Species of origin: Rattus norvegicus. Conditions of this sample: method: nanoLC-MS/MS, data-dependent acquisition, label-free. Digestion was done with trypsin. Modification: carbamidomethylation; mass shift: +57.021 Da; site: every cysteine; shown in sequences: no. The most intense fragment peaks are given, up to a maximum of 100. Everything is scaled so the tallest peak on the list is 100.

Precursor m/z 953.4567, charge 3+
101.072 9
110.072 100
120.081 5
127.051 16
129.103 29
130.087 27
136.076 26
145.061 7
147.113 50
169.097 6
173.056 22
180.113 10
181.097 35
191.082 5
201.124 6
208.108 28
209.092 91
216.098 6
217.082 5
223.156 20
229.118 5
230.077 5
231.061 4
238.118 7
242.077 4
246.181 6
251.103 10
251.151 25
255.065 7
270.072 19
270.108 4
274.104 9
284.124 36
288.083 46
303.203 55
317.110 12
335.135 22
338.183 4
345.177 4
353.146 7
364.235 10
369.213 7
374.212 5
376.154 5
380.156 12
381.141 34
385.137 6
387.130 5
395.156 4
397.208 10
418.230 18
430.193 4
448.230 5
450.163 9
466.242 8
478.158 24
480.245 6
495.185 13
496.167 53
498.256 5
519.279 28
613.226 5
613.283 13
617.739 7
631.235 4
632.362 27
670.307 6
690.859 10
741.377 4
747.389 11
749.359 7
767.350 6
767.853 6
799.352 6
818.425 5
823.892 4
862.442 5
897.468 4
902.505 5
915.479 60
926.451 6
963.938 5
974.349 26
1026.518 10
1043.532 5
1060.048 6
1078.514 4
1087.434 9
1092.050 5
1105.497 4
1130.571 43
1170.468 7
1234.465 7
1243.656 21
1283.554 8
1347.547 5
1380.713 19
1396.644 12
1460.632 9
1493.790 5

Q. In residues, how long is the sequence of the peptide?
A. Residue count: 26.

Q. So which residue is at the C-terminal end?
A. K, that is, lysine.

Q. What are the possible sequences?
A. QPGDDYSNDLM[Oxidation]LLHLSQPADITDGVK
Reliability: 99%

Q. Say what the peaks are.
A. 110.07 immonium H, 209.09 b2-NH3, 915.48 y9, 303.20 y3, 496.17 b5-NH3, 147.11 y1, 288.08 int. GDD, 1130.57 y11, 284.12 int. PAD, 381.14 b4-NH3, 129.10 y1-H2O, 519.28 y5, 208.11 b2-H2O, 130.09 y1-NH3, 632.36 y6, 136.08 immonium Y, 974.35 b9-H2O, 251.15 int. LH, 173.06 int. GD, 1243.66 y12, 223.16 int. LH-CO, 1380.71 y13, 418.23 y4, 613.28 int. PADITD, 495.19 b5-H2O, 317.11 int. SND, 380.16 b4-H2O, 747.39 y7, 364.24 int. LLH, 1026.52 y10-NH3, 690.86 y13 2+, 251.10 int. YS, 397.21 int. PADI, 274.10 int. TDG, 1460.63 b13-H2O, 1087.43 b10-H2O, 101.07 a1, 466.24 int. HLSQ, 1234.47 b11-H2O, 145.06 int. GD-CO, 385.14 int. PGDD, 246.18 y2, 216.10 int. SQ, 799.35 b14-H2O 2+, 169.10 int. PA, 201.12 int. LS, 374.21 int. LM[Oxidation]L, 1493.79 y14, 217.08 int. TD, 818.43 y8, 230.08 int. ND, 229.12 int. DL, 376.15 int. DLM[Oxidation], 1347.55 b12-H2O, 963.94 b17-NH3 2+, 498.26 int. PADIT, 1092.05 y20 2+, 1043.53 y10, 231.06 int. DD, 270.11 int. PGD, 897.47 y9-H2O, 1105.50 b20-NH3 2+, 338.18 int. HLS, 430.19 int. SNDL

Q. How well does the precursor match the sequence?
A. theoretical_mz=953.4553; error=+1.5 ppm.

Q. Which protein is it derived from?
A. Kallikrein-1 (Ngfg, P00758), residues 112 to 137; number of other genes with the same peptide: 1.

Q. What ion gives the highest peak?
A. The annotation at m/z 110.072 is immonium H, which stands for the immonium ion of histidine.

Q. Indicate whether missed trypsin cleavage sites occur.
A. No missed cleavages.